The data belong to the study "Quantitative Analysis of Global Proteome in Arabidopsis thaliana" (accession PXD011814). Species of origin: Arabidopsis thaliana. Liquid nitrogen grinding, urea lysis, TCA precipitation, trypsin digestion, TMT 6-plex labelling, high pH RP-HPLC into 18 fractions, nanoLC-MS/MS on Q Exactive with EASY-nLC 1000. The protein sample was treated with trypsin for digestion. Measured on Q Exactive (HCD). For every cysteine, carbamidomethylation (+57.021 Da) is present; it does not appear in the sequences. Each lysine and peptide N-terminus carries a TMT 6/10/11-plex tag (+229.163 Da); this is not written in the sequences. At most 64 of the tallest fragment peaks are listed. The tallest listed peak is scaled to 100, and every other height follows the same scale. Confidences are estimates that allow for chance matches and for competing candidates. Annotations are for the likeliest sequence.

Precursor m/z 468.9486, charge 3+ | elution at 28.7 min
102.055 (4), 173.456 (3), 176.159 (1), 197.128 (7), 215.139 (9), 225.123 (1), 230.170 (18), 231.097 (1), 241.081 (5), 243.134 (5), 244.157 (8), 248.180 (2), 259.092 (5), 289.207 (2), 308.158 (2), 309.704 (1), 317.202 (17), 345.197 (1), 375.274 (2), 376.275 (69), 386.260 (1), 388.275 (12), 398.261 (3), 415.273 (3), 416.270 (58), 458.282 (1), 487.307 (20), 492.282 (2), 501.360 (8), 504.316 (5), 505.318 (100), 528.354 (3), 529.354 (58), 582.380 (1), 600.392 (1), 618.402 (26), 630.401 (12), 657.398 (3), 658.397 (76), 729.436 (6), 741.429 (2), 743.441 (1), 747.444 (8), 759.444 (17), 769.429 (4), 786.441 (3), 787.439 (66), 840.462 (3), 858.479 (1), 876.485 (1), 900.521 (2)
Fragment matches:
E immonium 102.055
internal LE-CO 215.139
internal LE-H2O 225.123
intact tag 230.170
internal EE-CO 231.097
internal EE-H2O 241.081
internal LE 243.134
y2-H2O^2 244.157
internal EE 259.092
a1 289.207
y3^2 309.704
b1 317.202
y1 376.275
a2 388.275
b2-H2O 398.261
b2 416.270
y2-H2O 487.307
a3 501.360
y2 505.318
b3 529.354
y3-H2O 600.392
y3 618.402
a4 630.401
b4 658.397
y4-H2O 729.436
y4 747.444
a5 759.444
b5-H2O 769.429
b5 787.439
y5-H2O 858.479
y5 876.485
b6 900.521
Candidate: SVLEELEK
ID confidence: 0.99
Modified residues: only the fixed ones; Molecular formula: C57[13C]8H111N11[15N]2O20; Monoisotopic mass: 1403.8277 Da; Precursor error: -2.7 ppm; Explained intensity: 93%; Bond coverage: 7 of 7; Protein's organism: Arabidopsis thaliana; Observed mass: 1403.824 Da; Stretches of unproven order: none